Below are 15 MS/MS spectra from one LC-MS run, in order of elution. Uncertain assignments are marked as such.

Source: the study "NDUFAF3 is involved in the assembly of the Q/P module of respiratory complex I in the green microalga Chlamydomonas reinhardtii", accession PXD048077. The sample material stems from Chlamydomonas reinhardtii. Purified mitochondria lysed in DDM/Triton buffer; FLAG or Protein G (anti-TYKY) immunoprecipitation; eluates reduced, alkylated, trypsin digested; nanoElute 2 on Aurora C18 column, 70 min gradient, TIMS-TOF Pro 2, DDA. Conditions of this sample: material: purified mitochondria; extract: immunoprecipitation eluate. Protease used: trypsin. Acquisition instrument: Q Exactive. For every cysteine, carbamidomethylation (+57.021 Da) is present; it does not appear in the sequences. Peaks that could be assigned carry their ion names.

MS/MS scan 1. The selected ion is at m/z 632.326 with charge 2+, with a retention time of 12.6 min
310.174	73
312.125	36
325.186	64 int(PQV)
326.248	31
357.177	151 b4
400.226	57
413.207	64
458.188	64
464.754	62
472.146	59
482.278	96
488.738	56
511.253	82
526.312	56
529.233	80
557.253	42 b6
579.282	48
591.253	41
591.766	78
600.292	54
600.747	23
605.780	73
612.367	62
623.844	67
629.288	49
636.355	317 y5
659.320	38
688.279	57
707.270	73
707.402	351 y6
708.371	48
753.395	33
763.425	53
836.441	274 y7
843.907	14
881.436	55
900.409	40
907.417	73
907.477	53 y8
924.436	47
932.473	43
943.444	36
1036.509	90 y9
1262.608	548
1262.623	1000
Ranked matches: {"AGVEAEAPQVHR": 0.90}

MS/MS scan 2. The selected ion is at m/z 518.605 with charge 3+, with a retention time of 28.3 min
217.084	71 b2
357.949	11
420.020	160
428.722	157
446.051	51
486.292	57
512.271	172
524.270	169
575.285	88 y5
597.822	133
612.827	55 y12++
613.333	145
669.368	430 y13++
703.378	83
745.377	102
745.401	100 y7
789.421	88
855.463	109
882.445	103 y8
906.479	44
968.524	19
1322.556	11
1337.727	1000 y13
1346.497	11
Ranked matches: {"SELAAVTHAVQQGSR": 0.90}

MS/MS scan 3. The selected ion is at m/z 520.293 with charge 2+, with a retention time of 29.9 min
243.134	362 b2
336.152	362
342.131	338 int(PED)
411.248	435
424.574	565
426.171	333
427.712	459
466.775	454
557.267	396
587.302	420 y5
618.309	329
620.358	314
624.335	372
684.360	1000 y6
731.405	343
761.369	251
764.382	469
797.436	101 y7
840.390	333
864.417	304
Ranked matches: {"ELIPPEDVK": 0.90}

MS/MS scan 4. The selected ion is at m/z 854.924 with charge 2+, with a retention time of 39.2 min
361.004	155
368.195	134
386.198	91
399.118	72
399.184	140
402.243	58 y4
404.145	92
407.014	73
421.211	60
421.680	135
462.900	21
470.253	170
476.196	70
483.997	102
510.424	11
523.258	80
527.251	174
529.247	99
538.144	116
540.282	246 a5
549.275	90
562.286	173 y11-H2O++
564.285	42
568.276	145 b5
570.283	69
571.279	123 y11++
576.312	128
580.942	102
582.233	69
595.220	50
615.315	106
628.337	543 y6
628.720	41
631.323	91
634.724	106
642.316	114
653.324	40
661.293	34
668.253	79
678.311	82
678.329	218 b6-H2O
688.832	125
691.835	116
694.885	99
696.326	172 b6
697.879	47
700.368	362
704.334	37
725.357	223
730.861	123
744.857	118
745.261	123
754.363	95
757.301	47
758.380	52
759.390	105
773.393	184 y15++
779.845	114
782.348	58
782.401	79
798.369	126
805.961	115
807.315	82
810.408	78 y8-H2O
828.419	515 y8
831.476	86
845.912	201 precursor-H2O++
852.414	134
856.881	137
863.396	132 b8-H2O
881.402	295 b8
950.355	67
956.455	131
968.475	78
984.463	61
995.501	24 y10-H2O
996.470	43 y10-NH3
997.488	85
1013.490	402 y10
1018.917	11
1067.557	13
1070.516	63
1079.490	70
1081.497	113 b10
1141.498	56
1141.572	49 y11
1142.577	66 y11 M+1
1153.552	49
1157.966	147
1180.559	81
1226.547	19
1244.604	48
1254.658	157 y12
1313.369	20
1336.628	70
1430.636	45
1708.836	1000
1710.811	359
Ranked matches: {"YFSGLQGQAEPEGLGR": 0.90}

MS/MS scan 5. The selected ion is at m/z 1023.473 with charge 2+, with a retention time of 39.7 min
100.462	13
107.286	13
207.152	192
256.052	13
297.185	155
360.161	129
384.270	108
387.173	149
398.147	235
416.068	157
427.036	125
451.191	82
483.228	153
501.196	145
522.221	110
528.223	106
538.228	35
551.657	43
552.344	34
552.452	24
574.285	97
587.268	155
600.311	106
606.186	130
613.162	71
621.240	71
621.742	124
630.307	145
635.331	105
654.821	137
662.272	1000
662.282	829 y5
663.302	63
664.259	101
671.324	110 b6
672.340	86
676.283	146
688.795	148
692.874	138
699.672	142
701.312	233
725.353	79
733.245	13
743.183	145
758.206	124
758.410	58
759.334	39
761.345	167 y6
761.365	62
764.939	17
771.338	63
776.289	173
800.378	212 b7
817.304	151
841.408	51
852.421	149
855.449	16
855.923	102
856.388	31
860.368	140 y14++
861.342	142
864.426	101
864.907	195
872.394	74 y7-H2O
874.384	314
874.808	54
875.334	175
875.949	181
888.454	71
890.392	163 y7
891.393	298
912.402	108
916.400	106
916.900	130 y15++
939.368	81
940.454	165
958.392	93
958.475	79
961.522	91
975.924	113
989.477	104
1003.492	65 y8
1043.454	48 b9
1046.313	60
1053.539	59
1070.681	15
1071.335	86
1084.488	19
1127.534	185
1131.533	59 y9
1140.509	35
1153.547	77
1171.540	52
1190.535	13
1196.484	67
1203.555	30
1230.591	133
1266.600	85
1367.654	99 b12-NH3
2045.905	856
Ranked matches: {"NVLTDQEDQIEVPCEEK": 0.99}

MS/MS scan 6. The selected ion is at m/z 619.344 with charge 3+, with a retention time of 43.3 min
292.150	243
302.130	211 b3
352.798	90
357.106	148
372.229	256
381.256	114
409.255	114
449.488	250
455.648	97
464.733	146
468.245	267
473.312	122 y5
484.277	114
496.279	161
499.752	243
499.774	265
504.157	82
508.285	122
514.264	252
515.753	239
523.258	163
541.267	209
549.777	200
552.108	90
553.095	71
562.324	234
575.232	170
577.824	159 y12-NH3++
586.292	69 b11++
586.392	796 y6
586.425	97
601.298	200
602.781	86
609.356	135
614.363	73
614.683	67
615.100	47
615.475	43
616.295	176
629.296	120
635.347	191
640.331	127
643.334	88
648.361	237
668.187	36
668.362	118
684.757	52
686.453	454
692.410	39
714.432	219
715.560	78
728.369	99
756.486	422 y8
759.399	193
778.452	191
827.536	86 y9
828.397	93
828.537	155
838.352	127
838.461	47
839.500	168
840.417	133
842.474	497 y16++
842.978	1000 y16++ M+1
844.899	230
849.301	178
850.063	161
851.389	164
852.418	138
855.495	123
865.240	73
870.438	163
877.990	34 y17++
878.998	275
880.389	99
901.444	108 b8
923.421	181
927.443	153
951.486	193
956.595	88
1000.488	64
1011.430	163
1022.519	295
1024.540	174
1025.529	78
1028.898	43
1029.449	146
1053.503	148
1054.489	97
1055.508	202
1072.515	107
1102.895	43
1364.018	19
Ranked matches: {"TAEQVRSEQAAVLAAAIK": 0.99}

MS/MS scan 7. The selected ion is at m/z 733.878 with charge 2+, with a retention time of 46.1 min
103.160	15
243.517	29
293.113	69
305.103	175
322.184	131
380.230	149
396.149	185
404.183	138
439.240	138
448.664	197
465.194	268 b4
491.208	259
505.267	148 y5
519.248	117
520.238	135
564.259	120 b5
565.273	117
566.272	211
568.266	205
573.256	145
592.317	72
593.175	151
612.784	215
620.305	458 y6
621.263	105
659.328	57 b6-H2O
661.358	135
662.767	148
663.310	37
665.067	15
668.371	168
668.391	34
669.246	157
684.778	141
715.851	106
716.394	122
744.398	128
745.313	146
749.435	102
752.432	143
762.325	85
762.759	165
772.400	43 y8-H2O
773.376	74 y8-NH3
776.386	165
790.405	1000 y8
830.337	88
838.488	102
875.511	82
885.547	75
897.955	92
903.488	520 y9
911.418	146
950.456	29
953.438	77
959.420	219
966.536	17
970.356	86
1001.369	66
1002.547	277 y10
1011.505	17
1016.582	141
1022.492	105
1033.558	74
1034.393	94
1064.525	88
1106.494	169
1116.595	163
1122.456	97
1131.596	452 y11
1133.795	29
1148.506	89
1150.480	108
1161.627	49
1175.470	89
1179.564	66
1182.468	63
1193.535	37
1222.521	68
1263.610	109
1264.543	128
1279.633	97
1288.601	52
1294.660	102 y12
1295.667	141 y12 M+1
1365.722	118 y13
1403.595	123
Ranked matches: {"TAYEVLGLDTAASR": 0.99}

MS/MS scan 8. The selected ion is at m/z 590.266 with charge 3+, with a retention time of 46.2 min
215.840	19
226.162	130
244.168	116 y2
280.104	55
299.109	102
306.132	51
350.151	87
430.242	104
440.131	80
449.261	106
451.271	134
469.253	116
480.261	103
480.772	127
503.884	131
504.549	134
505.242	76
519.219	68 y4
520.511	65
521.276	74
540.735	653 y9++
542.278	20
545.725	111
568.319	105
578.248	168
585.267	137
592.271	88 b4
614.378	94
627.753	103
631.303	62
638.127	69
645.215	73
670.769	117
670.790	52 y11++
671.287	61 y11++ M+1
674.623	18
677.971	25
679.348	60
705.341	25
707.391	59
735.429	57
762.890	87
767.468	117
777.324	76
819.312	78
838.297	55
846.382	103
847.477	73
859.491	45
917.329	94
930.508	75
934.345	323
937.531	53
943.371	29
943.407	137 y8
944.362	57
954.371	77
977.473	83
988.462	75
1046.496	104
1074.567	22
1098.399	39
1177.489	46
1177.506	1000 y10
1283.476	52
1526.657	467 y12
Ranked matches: {"EIWYPHGGFYCDPK": 0.99}

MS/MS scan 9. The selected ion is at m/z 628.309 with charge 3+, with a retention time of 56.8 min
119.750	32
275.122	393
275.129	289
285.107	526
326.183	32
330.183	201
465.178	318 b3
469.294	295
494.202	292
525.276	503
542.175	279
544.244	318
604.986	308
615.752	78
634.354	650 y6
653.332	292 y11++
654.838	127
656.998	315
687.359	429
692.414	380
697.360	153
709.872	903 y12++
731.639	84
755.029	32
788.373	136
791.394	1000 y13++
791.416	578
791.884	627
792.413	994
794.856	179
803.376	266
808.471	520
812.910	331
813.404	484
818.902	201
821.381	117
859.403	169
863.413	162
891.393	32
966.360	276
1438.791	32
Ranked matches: {"DWYLQREEETLAMAK": 0.90}

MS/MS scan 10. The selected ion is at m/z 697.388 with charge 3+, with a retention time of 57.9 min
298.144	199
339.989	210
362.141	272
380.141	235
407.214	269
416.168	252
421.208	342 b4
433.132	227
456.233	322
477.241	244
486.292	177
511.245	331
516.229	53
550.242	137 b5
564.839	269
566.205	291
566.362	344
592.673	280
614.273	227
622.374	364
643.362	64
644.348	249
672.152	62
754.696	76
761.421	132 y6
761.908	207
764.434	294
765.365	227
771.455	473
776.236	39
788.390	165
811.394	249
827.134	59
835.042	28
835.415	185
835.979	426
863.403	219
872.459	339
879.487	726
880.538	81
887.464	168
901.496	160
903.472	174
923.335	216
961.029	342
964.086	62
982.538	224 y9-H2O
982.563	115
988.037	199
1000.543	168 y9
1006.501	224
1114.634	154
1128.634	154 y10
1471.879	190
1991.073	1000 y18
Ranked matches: {"VAYSEADLLKPAAIRDMVK": 0.90}

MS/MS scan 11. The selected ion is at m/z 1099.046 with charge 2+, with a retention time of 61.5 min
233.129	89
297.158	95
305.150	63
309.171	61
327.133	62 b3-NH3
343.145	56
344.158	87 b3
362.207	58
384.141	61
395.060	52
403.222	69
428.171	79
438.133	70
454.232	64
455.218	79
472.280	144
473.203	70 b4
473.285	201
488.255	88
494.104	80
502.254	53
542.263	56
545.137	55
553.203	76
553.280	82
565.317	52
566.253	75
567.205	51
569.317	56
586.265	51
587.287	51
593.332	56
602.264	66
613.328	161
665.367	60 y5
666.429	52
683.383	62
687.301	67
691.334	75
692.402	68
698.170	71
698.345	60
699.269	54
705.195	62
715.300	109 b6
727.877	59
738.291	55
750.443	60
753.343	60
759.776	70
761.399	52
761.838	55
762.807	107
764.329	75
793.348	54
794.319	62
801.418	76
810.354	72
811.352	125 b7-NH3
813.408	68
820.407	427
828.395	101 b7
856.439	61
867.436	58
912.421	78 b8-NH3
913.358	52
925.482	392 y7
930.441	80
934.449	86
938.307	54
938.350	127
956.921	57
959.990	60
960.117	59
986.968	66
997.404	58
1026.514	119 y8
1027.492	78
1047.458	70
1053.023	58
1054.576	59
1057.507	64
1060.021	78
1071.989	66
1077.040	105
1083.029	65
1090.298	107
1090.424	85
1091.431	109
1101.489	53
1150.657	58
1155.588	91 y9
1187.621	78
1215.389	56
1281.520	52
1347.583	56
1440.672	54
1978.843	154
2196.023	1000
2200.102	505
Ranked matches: {"TNQEQNITLETPYYDIVR": 0.90}

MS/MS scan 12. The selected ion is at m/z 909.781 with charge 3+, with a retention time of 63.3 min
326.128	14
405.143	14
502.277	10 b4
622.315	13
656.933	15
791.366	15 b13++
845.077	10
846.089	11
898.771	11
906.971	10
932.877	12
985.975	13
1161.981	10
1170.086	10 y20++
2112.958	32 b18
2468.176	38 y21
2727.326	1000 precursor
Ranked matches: {"MKELLSMEEM(+15.99)NTKDTSLDQLLNK": 0.30, "MKELLSM(+15.99)EEMNTKDTSLDQLLNK": 0.30}
The fragments leave the site open.

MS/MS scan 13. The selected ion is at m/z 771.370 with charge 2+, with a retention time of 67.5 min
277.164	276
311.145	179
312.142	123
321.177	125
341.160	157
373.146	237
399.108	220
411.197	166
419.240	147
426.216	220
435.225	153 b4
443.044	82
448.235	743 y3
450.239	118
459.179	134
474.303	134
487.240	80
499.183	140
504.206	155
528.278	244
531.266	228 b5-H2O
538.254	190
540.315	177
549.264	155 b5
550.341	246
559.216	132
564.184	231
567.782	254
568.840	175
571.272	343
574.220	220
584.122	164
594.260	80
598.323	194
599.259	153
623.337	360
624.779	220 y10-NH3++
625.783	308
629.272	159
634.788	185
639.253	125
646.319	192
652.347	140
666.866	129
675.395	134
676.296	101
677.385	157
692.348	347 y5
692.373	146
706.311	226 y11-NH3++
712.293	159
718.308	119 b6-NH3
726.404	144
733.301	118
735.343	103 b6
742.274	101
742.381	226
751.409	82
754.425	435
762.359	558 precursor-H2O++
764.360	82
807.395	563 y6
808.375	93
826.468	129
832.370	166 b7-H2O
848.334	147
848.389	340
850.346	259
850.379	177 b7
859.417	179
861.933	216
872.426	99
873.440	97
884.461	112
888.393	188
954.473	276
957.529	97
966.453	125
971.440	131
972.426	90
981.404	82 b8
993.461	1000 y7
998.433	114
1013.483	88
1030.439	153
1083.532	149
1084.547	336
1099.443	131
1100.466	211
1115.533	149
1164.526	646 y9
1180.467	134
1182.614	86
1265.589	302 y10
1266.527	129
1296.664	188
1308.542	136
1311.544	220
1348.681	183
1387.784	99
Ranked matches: {"LYTGNWDMLCLR": 0.99}

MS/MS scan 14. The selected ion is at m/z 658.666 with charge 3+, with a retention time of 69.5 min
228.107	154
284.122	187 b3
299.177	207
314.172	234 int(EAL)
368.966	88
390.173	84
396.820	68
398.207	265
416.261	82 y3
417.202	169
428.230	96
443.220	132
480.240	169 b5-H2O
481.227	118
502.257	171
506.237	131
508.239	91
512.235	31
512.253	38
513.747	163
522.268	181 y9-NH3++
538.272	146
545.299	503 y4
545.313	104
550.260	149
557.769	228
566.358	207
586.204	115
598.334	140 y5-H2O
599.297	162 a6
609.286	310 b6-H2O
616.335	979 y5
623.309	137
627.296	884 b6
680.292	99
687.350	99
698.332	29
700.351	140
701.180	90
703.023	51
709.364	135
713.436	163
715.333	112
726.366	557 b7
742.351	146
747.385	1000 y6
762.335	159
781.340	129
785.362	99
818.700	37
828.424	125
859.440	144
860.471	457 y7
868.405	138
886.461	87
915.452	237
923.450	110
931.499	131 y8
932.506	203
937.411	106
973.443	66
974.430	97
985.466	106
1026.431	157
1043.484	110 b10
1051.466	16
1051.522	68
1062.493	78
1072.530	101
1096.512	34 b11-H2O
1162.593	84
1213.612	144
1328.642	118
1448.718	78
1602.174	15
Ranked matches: {"PADLTEVSTEALMAEIQR": 0.99}

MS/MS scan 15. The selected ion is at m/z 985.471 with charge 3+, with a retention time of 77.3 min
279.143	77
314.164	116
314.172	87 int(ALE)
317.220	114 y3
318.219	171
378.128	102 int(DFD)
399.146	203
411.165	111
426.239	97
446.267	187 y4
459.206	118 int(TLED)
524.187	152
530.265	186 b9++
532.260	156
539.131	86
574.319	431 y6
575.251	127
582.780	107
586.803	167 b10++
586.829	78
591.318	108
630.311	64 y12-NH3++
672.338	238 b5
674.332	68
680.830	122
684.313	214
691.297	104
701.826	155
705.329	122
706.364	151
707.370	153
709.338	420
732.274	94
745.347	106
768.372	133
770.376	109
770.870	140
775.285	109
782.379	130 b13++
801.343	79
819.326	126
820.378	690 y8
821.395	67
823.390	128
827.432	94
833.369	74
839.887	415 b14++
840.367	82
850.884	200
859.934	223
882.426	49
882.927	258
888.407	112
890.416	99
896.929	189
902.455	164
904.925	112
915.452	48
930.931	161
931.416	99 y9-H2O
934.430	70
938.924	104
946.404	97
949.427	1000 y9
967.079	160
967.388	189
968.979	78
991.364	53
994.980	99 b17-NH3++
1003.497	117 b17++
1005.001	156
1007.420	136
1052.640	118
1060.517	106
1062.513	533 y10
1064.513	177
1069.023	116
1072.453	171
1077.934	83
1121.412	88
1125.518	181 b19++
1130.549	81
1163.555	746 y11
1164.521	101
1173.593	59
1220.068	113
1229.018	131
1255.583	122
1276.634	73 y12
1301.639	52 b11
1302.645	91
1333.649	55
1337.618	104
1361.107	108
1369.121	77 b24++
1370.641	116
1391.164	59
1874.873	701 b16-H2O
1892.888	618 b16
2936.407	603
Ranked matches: {"KIDWETTNALEDFDITLEDMGAEVAK": 0.99}